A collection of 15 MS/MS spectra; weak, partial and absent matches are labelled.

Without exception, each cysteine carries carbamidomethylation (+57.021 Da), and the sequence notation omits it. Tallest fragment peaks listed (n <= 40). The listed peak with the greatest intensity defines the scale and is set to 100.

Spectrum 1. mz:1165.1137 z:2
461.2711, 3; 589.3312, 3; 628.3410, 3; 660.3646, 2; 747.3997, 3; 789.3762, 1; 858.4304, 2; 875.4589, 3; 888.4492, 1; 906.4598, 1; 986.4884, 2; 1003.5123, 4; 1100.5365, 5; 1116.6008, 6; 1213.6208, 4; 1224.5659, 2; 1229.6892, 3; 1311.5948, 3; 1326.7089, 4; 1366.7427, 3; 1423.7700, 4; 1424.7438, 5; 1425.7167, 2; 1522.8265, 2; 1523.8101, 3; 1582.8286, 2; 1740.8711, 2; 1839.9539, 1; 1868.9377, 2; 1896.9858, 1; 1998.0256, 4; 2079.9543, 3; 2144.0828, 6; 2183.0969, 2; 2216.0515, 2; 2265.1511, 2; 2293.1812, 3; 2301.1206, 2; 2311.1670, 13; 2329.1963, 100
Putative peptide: IAFTGSTEVGHIIQQSAGASNLK, 99%
Elemental formula: C101H165N29O34; Calculated mass: 2328.2074 Da; Source protein: Aldehyde dehydrogenase domain-containing protein (NEMVEDRAFT_v1g179476, A7RLS5); Neutral mass: 2328.213 Da; Residues the ladder does not order: I1-F3, S6-E8, G18-A19, S20-L22
Peak annotations:
461.27  y4
589.33  y6
660.36  y7
747.40  y8
875.46  y9
1003.51  y10
1116.60  y11
1229.69  y12
1366.74  y13
1423.77  y14
1522.83  y15
1839.95  y18
1896.99  y19
1998.03  y20
906.46  b9
1100.54  b11
1213.62  b12
1326.71  b13
1582.83  b15
1740.87  b17
1868.94  b19
2183.10  b22
858.43  y9-NH3
986.49  y10-NH3
789.38  b8-H2O
888.45  b9-H2O

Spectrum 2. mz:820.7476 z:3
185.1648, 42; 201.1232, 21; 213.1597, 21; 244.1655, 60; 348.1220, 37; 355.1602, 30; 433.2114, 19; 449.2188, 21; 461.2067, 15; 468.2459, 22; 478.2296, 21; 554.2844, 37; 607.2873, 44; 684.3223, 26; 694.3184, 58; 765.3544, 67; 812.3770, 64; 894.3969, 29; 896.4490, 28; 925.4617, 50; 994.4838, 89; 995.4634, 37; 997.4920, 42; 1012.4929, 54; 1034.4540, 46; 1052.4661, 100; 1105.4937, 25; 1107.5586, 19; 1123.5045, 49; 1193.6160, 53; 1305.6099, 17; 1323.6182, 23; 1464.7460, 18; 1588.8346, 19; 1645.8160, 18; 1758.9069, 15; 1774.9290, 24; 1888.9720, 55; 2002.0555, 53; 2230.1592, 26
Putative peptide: VIPAADLSEQISLAGTEASGTGNMK, 90%
Elemental formula: C103H174N28O39S; Calculated mass: 2459.2214 Da; Neutral mass: 2459.221 Da; Residues the ladder does not order: V1-I2, P3-I11, S12-L13, G15-T16, G20-T21, G22-K25
Peak annotations:
449.22  y4
607.29  y6
694.32  y7
765.35  y8
894.40  y9
1052.47  y11
1123.50  y12
1323.62  y14
213.16  b2
1034.45  y11-H2O
1105.49  y12-H2O
1305.61  y14-H2O
185.16  a2
355.16  internal PAAD
468.25  internal PAADL

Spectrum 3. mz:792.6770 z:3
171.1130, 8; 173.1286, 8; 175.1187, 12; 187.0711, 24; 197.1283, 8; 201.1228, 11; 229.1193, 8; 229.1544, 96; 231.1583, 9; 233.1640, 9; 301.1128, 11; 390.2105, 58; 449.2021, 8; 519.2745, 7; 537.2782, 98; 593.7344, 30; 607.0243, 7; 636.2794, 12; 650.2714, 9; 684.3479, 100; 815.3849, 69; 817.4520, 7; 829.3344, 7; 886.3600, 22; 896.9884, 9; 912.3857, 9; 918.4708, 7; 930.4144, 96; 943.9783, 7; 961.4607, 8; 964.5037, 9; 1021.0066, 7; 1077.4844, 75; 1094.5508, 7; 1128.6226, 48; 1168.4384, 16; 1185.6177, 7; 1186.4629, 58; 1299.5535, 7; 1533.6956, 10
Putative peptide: GGGEGGGFHSPMDIFDMFFGTGR, 90%
Elemental formula: C105H146N28O32S2; Calculated mass: 2375.0099 Da; Source protein: DnaJ homolog subfamily A member 1 (NEMVEDRAFT_v1g241689, A7RZ26); Neutral mass: 2375.009 Da; Residues the ladder does not order: G1-E4, G5-S10, P11-D13, G20-G22
Peak annotations:
175.12  y1
390.21  y4
537.28  y5
684.35  y6
815.38  y7
930.41  y8
1077.48  y9
1533.70  y13
301.11  b4
1186.46  b13
593.73  b13^2
1299.55  b14
650.27  b14^2
519.27  y5-H2O
1168.44  b13-H2O
187.07  internal GE
201.12  internal DI-CO
229.12  internal DI

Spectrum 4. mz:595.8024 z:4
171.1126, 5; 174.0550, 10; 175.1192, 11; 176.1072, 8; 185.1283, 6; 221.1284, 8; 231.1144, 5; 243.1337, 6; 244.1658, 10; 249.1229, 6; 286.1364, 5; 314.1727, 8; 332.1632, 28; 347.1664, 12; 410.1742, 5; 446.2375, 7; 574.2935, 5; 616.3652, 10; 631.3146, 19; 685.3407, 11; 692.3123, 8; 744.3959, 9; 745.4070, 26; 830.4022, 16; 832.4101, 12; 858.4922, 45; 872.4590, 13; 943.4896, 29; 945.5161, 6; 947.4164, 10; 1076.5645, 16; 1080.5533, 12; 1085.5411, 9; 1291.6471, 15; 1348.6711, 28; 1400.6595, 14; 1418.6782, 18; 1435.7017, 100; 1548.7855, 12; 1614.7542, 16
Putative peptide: LAELEEFISGPNHAQIGQVGDR, 99%
Elemental formula: C103H162N30O35; Calculated mass: 2379.1819 Da; Source protein: Clathrin heavy chain (NEMVEDRAFT_v1g163153, A7RVC0); Neutral mass: 2379.180 Da; Residues the ladder does not order: L1-A2, L4-E6, P11-N12, G20-D21
Peak annotations:
175.12  y1
347.17  y3
446.24  y4
574.29  y5
631.31  y6
744.40  y7
872.46  y8
943.49  y9
1080.55  y10
1291.65  y12
1348.67  y13
1435.70  y14
1548.79  y15
185.13  b2
314.17  b3
685.34  b6
832.41  b7
1418.68  y14-NH3
171.11  internal IG
243.13  internal EL

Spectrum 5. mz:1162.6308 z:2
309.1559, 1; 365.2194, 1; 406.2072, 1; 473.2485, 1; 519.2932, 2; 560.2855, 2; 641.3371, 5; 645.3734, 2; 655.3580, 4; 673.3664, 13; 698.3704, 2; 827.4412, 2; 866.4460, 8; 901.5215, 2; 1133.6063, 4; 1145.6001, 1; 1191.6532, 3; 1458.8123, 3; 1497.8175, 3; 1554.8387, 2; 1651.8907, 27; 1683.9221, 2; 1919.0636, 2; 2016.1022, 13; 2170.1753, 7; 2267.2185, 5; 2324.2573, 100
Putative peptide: GPPGPPGLPGPPGLPGLPGAPAGPSGR, 90%
Elemental formula: C106H166N30O29; Calculated mass: 2323.2437 Da; Neutral mass: 2323.247 Da; Residues the ladder does not order: P3-G4, P6-G7, P11-L14, P15-L17, P18-A20, P21-A22, G23-R27
Peak annotations:
473.25  y5
641.34  y7
866.45  y10
1133.61  y13
1497.82  y17
1554.84  y18
1651.89  y19
1919.06  y22
2016.10  y23
2170.18  y25
2267.22  y26
309.16  b4
406.21  b5
560.29  b7
673.37  b8
827.44  b10
1191.65  b14
1458.81  b17
1683.92  b20
655.36  b8-H2O
645.37  a8
2324.26  parent
365.22  internal PPGL
519.29  internal PGPPGL

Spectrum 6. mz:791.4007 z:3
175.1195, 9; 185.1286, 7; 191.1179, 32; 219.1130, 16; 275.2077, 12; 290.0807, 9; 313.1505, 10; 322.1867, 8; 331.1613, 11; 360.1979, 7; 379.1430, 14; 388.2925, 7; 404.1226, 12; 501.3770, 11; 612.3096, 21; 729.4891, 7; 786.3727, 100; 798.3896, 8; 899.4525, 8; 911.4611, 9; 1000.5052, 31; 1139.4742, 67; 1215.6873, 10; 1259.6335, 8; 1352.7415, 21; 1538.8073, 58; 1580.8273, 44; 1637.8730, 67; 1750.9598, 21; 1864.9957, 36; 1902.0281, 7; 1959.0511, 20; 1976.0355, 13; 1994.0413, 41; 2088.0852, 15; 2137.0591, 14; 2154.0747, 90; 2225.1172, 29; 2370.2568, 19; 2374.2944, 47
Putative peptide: FACENIVGEHDEEIIDILKK, 99%
Elemental formula: C104H166N26O35S; Calculated mass: 2371.1730 Da; Neutral mass: 2371.180 Da; Residues the ladder does not order: G8-E9, D11-I14, I15-D16
Peak annotations:
275.21  y2
388.29  y3
501.38  y4
729.49  y6
1215.69  y10
1352.74  y11
1538.81  y13
1637.87  y14
1750.96  y15
1865.00  y16
1994.04  y17
2154.07  y18
2225.12  y19
219.11  b2
379.14  b3
1976.04  y17-H2O
2137.06  y18-NH3
191.12  a2
290.08  internal CE
404.12  internal CEN

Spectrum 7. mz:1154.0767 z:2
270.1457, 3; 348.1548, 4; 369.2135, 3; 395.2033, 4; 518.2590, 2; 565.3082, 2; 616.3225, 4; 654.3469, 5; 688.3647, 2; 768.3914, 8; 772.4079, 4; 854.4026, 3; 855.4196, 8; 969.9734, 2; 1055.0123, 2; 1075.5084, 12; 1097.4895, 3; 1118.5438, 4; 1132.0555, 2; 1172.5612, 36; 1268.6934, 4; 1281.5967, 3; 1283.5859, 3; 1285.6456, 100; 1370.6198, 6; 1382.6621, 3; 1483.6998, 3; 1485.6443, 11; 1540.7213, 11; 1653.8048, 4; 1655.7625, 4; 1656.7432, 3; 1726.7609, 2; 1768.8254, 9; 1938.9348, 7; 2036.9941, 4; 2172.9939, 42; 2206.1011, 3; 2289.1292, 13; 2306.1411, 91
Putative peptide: TPAVGIDLGTTYSCVGVFQHGK, 99%
Elemental formula: C102H159N27O32S; Calculated mass: 2306.1365 Da; Source protein: Uncharacterized protein (NEMVEDRAFT_v1g189485, A7SG65); Neutral mass: 2306.139 Da; Residues the ladder does not order: G5-I6, S13-V15, G16-V17, F18-K22
Peak annotations:
616.32  y5
772.41  y7
1118.54  y10
1281.60  y11
1382.66  y12
1483.70  y13
1540.72  y14
1653.80  y15
1768.83  y16
1938.93  y18
969.97  y18^2
1055.01  y20^2
2206.10  y21
270.15  b3
369.21  b4
654.35  b7

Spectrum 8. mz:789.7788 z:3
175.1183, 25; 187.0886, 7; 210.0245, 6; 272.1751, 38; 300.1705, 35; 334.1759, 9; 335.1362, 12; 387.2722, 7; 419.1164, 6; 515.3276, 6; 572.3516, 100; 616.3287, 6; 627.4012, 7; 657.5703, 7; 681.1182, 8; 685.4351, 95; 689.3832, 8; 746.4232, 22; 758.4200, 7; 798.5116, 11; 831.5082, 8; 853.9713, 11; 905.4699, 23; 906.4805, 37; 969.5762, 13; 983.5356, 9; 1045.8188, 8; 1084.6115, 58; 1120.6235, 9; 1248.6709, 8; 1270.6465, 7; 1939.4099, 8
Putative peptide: WILYGLLGGPNVDGNLLGQVLR, 90%
Elemental formula: C110H175N29O29; Calculated mass: 2366.3111 Da; Source protein: Enoyl reductase (ER) domain-containing protein (NEMVEDRAFT_v1g220205, A7T010); Neutral mass: 2366.315 Da; Residues the ladder does not order: W1-I2, L3-L6, L7-V12, G14-N15, V20-L21
Peak annotations:
175.12  y1
387.27  y3
515.33  y4
572.35  y5
685.44  y6
798.51  y7
969.58  y9
1084.61  y10
300.17  b2
746.42  b6
689.38  y13-NH3^2
272.18  a2
334.18  internal LYG

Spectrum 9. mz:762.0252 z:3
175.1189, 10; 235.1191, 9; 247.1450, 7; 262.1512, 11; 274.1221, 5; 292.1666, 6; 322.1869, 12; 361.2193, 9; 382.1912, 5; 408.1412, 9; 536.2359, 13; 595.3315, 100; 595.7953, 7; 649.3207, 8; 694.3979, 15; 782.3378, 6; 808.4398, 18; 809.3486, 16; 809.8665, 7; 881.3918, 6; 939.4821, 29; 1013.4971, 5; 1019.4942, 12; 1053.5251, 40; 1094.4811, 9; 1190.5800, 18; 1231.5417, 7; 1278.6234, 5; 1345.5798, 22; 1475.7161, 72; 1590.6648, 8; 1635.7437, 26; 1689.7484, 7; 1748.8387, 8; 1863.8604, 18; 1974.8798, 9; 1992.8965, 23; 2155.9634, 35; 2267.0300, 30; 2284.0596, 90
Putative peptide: KYEDICPSTHNMNVPHVSR, 99%
Elemental formula: C96H150N30O31S2; Calculated mass: 2283.0525 Da; Source protein: Eukaryotic translation initiation factor 5A (NEMVEDRAFT_v1g176002, A7T0N1); Neutral mass: 2283.054 Da; Residues the ladder does not order: P7-T9, P15-H16
Peak annotations:
175.12  y1
262.15  y2
361.22  y3
595.33  y5
694.40  y6
808.44  y7
939.48  y8
1053.53  y9
1190.58  y10
595.80  y10^2
1475.72  y13
1635.74  y14
1748.84  y15
1863.86  y16
1992.90  y17
2155.96  y18
292.17  b2
536.24  b4
649.32  b5
809.35  b6
1094.48  b9
1231.54  b10
1345.58  b11
1590.66  b13
1689.75  b14
809.87  y14-NH3^2
1974.88  y17-H2O
2284.06  parent
235.12  internal PH
274.12  internal IC
408.14  internal YED

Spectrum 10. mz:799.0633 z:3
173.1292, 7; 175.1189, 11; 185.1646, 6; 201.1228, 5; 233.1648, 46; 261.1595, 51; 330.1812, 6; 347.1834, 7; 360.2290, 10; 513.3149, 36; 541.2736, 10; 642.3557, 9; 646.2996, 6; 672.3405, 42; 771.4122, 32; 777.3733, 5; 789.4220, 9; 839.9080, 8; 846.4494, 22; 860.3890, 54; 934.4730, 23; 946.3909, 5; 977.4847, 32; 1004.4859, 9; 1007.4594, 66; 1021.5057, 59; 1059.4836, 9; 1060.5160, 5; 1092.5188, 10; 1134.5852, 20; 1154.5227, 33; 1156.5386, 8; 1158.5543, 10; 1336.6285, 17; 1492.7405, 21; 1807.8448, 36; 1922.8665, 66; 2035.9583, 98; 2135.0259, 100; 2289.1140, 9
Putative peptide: FLVLDEADRMLDMGFEPQIR, 99%
Elemental formula: C106H167N27O32S2; Calculated mass: 2394.1712 Da; Neutral mass: 2394.168 Da; Residues the ladder does not order: F1-L2, A7-D8, M10-L11, P17-I19
Peak annotations:
175.12  y1
513.31  y4
642.36  y5
789.42  y6
846.45  y7
977.48  y8
1092.52  y9
1336.63  y11
1492.74  y12
839.91  y14^2
1807.84  y15
1922.87  y16
2035.96  y17
2135.03  y18
261.16  b2
360.23  b3
771.41  y6-H2O
233.16  a2

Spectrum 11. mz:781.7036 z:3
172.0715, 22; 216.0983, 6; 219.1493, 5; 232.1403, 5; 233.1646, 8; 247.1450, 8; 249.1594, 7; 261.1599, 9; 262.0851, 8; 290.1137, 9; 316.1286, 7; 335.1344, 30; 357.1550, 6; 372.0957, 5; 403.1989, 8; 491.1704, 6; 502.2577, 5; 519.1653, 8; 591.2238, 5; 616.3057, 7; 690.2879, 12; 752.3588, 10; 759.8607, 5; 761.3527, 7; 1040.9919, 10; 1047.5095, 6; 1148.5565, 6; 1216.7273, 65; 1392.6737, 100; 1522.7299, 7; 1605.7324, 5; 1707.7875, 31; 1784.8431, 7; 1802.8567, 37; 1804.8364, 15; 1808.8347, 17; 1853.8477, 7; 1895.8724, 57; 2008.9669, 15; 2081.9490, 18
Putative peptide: GNYLSTWEPFTTSKDNPNGSK, 99%
Elemental formula: C103H151N27O36; Calculated mass: 2342.0815 Da; Source protein: Eukaryotic translation initiation factor 2A (NEMVEDRAFT_v1g243561, A7S8G4); Neutral mass: 2342.089 Da; Residues the ladder does not order: G1-N2, P9-F10, T12-D15, P17-K21
Peak annotations:
502.26  y5
616.31  y6
1047.51  y10
1148.56  y11
1392.67  y13
761.35  y14^2
1707.79  y15
1808.83  y16
1895.87  y17
2008.97  y18
172.07  b2
335.13  b3
752.36  y14-H2O^2
316.13  internal WE

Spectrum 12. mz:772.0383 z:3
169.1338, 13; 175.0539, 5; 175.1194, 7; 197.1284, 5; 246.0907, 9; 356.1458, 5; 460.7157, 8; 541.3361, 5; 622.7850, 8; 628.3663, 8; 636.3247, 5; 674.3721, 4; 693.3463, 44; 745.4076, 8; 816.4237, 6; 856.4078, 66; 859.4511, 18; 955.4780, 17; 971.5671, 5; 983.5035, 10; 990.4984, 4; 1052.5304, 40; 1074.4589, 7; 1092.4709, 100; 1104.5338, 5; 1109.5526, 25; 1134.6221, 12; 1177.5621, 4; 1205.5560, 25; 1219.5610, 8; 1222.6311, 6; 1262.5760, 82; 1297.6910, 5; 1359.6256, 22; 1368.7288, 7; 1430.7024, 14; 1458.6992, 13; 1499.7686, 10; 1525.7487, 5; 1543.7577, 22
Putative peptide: [-17.0265]-QGLSHREEGDLGPVYGFQWR, 90%
Elemental formula: C104H148N30O31; Calculated mass: 2313.0927 Da; Source protein: Thymidylate synthase (NEMVEDRAFT_v1g227987, A7RH38); Neutral mass: 2313.093 Da; Residues the ladder does not order: Q1-E8, G9-D10, F17-W19
Peak annotations:
175.12  y1
636.32  y4
693.35  y5
856.41  y6
955.48  y7
1052.53  y8
1109.55  y9
1222.63  y10
460.72  b8^2
1092.47  b10
1205.56  b11
1262.58  b12
1359.63  b13
1458.70  b14
1074.46  b10-H2O
622.79  b12-H2O^2
1177.56  a11
1430.70  a14
169.13  internal PV-CO
197.13  internal PV

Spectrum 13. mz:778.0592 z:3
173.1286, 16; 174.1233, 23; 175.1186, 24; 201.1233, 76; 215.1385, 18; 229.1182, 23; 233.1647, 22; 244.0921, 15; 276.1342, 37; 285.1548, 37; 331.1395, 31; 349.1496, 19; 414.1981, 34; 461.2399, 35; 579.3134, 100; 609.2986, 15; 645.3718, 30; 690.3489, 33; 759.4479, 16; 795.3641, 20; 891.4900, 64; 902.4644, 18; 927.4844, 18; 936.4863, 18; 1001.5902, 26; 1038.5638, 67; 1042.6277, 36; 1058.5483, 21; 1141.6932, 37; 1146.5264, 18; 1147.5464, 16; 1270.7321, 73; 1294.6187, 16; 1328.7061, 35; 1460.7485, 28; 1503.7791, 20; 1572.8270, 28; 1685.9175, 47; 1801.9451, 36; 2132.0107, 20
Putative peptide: GAFIDQSQSFNVFIAQPTFSK, 60%
Neutral mass: 2331.156 Da
Peak annotations:
579.31  y5
891.49  y8
1038.56  y9
276.13  b3
1294.62  b12
690.35  y6-NH3
331.14  internal SFN-H2O
349.15  internal SFN

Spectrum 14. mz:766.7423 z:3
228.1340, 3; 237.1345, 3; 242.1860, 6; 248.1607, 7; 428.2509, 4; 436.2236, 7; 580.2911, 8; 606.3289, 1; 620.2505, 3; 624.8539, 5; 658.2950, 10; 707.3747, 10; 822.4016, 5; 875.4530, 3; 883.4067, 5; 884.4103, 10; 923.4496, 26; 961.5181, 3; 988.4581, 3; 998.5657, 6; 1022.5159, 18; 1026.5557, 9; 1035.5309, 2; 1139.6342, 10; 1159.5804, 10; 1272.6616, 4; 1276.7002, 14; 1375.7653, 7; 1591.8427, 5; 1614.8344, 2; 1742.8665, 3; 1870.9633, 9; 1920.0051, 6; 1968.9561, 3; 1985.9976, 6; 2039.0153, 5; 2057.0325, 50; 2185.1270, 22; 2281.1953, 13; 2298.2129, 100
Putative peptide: IKADKENNILHVTDTGIGMTK, 99%
Elemental formula: C98H168N28O33S; Calculated mass: 2297.2049 Da; Source protein: Histidine kinase/HSP90-like ATPase domain-containing protein (NEMVEDRAFT_v1g181671, A7RT97); Neutral mass: 2297.205 Da; Residues the ladder does not order: E6-I9, T20-K21
Peak annotations:
248.16  y2
436.22  y4
606.33  y6
707.37  y7
822.40  y8
923.45  y9
1022.52  y10
1159.58  y11
580.29  y11^2
1272.66  y12
1742.87  y16
1870.96  y17
1986.00  y18
2057.03  y19
2185.13  y20
242.19  b2
428.25  b4
1026.56  b9
1139.63  b10
1276.70  b11
1375.77  b12
1591.84  b14
875.45  b16^2
1920.01  b18
1968.96  y18-NH3
2039.02  y19-H2O
998.57  a9
2298.21  parent
228.13  internal NI
237.13  internal HV

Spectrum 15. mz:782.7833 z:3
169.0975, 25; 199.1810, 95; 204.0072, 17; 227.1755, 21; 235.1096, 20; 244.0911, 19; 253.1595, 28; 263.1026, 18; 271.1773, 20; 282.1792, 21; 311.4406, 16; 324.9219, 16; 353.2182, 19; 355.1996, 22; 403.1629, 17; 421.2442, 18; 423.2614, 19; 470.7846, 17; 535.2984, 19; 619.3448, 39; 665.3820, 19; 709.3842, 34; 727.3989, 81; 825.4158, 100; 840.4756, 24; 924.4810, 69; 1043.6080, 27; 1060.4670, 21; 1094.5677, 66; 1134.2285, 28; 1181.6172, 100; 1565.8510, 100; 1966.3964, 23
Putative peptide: IIPAIATTTAIVSGLVCLELYK, 90%
Elemental formula: C108H184N24O31S; Calculated mass: 2345.3280 Da; Source protein: E1 ubiquitin-activating enzyme (NEMVEDRAFT_v1g129964, A7SSG6); Neutral mass: 2345.328 Da; Residues the ladder does not order: P3-T8, T9-V12, S13-L15, L18-E19, L20-K22
Peak annotations:
423.26  y3
665.38  y5
825.42  y6
924.48  y7
1181.62  y10
1565.85  y14
227.18  b2
199.18  a2
169.10  internal PA
282.18  internal IPA
353.22  internal PAIA
403.16  internal CLE

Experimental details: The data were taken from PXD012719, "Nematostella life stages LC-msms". The sample was obtained from Nematostella vectensis. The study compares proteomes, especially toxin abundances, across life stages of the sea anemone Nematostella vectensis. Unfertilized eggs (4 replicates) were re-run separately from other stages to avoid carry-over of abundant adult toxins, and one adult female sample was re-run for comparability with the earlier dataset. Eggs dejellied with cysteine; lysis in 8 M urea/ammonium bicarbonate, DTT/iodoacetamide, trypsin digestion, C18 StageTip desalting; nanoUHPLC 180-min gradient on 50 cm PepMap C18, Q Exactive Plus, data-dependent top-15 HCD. For digestion, trypsin was used. The peak lists were processed by MaxQuant, which moves fragments of known charge to their 1+ m/z.